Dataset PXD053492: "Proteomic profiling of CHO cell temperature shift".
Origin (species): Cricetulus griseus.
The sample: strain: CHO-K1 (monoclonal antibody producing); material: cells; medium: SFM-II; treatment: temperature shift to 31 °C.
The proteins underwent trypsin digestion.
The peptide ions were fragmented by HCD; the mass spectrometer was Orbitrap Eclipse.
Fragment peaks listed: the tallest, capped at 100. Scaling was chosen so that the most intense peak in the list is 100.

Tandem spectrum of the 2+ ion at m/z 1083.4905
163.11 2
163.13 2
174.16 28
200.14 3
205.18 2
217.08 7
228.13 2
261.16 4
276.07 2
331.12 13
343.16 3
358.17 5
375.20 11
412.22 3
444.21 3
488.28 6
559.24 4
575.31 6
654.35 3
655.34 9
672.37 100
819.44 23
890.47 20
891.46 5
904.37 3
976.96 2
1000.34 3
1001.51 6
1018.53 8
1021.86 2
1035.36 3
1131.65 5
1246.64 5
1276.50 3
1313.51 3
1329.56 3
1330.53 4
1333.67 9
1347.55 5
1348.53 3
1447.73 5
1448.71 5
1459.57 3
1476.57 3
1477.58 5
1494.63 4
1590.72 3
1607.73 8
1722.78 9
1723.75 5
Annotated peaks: 261.16 (y2), 375.20 (y3), 488.28 (y4), 575.31 (y5), 672.37 (y6), 819.44 (y7), 890.47 (y8), 1018.53 (y9), 1246.64 (y11), 1333.67 (y12), 1447.73 (y13), 1607.73 (y14), 1722.78 (y15), 217.08 (b2), 331.12 (b3), 444.21 (b4), 559.24 (b5), 1035.36 (b9), 1276.50 (b11), 1347.55 (b12), 1494.63 (b13), 358.17 (y3-NH3), 654.35 (y6-H2O), 655.34 (y6-NH3), 1001.51 (y9-NH3), 1590.72 (y14-NH3), 1329.56 (b12-H2O), 1330.53 (b12-NH3), 1477.58 (b13-NH3), 200.14 (internal-NL-CO), 228.13 (internal-NL), 343.16 (internal-NLD), 412.22 (internal-PSLN)
Putative peptide: SENLDC(+57.02)NSDLQAFPSLNNK, 99%
PTMs: carbamidomethylation on C6 | Molecular formula: C89H140N26O35S | Matched intensity: 80% | Measured neutral mass: 2164.966 Da | Order not shown by the fragments: S1-E2, N18-K19